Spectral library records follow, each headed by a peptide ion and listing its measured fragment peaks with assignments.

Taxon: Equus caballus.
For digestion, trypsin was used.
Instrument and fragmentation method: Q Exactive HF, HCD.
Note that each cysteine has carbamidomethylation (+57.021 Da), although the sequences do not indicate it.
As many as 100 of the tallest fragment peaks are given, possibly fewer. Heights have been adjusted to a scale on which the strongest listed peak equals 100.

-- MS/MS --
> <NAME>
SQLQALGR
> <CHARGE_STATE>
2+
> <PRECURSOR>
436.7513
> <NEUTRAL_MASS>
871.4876
mz & Abund & label \\
101.071 & 14 & Q immonium \\
102.055 & 9 &  \\
105.066 & 50 &  \\
110.072 & 41 &  \\
112.087 & 7 & R-NH3 immonium \\
115.087 & 6 &  \\
120.081 & 35 &  \\
127.087 & 6 &  \\
129.066 & 8 &  \\
129.102 & 62 &  \\
130.086 & 19 &  \\
133.043 & 6 &  \\
136.076 & 25 &  \\
141.102 & 10 &  \\
143.118 & 48 &  \\
147.113 & 21 &  \\
155.082 & 11 &  \\
155.118 & 20 &  \\
158.093 & 16 & y1-NH3 \\
159.076 & 11 &  \\
167.094 & 15 &  \\
169.097 & 8 &  \\
171.113 & 9 &  \\
173.129 & 8 &  \\
175.119 & 75 & y1 \\
177.103 & 11 &  \\
181.061 & 29 &  \\
183.113 & 8 &  \\
183.150 & 7 &  \\
185.165 & 19 &  \\
186.125 & 7 &  \\
187.108 & 7 &  \\
187.144 & 10 &  \\
188.104 & 7 & a2 \\
197.129 & 11 &  \\
198.087 & 7 & b2-H2O \\
199.071 & 12 & b2-NH3 \\
199.181 & 56 &  \\
200.140 & 49 &  \\
201.125 & 11 &  \\
204.135 & 24 &  \\
209.104 & 6 &  \\
213.160 & 14 &  \\
215.114 & 12 & y2-NH3 \\
215.139 & 11 &  \\
216.098 & 89 & b2 \\
226.119 & 7 &  \\
227.175 & 16 &  \\
232.112 & 9 &  \\
232.141 & 16 & y2 \\
242.150 & 11 & internal ALG \\
244.130 & 10 &  \\
244.166 & 10 &  \\
254.151 & 7 &  \\
301.439 & 9 &  \\
305.183 & 23 &  \\
313.187 & 10 & internal LQA \\
319.164 & 7 &  \\
328.198 & 7 & y3-NH3 \\
329.183 & 7 & b3 \\
345.225 & 18 & y3 \\
351.177 & 34 &  \\
363.686 & 7 &  \\
384.231 & 7 &  \\
399.233 & 7 & y4-NH3 \\
404.251 & 10 &  \\
416.263 & 52 & y4 \\
418.237 & 8 &  \\
421.201 & 6 &  \\
432.252 & 7 &  \\
448.207 & 7 &  \\
485.227 & 7 &  \\
515.279 & 8 &  \\
526.314 & 13 &  \\
527.294 & 21 & y5-NH3 \\
531.313 & 7 &  \\
532.286 & 18 &  \\
539.795 & 22 &  \\
540.296 & 30 &  \\
544.321 & 59 & y5 \\
547.270 & 6 &  \\
550.300 & 10 &  \\
559.281 & 8 &  \\
560.274 & 14 &  \\
572.316 & 7 &  \\
574.311 & 11 &  \\
575.307 & 11 &  \\
604.291 & 28 &  \\
605.302 & 8 &  \\
622.366 & 6 &  \\
629.360 & 6 &  \\
646.353 & 13 &  \\
647.372 & 37 &  \\
657.405 & 100 & y6 \\
659.352 & 20 &  \\
701.344 & 13 &  \\
726.361 & 7 &  \\
758.395 & 7 &  \\
760.452 & 9 &  \\
768.436 & 14 & y7-NH3 \\
Match confidence: good, 90%